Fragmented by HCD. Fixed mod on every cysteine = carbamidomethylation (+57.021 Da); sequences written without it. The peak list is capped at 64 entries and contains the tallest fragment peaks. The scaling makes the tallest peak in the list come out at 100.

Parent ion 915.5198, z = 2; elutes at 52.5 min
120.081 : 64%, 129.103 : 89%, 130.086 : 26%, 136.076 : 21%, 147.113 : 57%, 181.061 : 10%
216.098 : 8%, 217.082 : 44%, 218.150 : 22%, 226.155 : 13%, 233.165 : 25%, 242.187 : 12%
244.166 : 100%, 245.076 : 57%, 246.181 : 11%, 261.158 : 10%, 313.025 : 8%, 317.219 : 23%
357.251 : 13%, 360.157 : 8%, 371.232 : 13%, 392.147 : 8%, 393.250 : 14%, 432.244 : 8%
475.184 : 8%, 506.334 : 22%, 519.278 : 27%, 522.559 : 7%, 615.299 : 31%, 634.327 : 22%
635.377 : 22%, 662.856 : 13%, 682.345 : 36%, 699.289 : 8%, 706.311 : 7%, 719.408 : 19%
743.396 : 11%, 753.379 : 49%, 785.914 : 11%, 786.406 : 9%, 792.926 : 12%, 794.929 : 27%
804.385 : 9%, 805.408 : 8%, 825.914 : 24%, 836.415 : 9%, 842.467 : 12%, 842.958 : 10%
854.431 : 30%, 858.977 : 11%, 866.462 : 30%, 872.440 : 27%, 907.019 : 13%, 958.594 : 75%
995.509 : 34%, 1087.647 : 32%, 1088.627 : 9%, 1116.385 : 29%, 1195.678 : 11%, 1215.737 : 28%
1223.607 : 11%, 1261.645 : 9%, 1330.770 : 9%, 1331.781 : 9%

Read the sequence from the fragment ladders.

The neutral mass calculated from the precursor m/z 915.5198 and charge 2+ is 1829.025 Da.

Series: y; read from: C-terminus; start: water plus a proton (19.018):
y1 147.113: +128.095 = K
y2 246.181: +99.068 = V
y3 393.250: +147.069 = F
y4 506.334: +113.084 = L/I
y5 635.377: +129.043 = E
y ion 958.594: +323.217 = a stretch of undetermined residues
y ion 1087.647: +129.053 = E
y ion 1215.737: +128.090 = K
y ion 1330.770: +115.033 = D
What remains between the final y ion and the whole peptide (MH+)? 499.26 = a stretch of undetermined residues

b ladder from the N-terminus, baseline proton = 1.007:
b2 242.187: +241.180 = possibly K + L/I
b3 371.232: +129.045 = E
b5 615.299: +244.067 = possibly D + E
b6 743.396: +128.097 = K
b7 872.440: +129.044 = E

Across the two ladders, b 371.232 to the complement of y 1330.770: 129.04 = E

From these steps alone: [241.180]EEDKE[323.217]ELFVK. Mass does not tell L from I, so L stands for either.

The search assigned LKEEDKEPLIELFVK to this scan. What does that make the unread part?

241.180 = LK (calculated 241.179)
323.217 = PLI (calculated 323.221)
Peptide mass: 1829.019 Da (calculated).

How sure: very high, 99%
Fragment matches:
- imm(F), 120.08
- y1-H2O, 129.10
- y1-NH3, 130.09
- y1, 147.11
- int(ED-CO), 217.08
- int(LF-CO), 233.17
- b2, 242.19
- int(ED), 245.08
- y2, 246.18
- int(LF), 261.16
- b3, 371.23
- y3, 393.25
- y4, 506.33
- b5, 615.30
- y5, 635.38
- b11++, 662.86
- b6, 743.40
- b13++, 792.93
- y13++, 794.93
- b14++, 842.47
- b7-H2O, 854.43
- y14++, 858.98
- b7, 872.44
- y8, 958.59
- y9, 1087.65
- y10, 1215.74
- y11, 1330.77
- y11 13C, 1331.78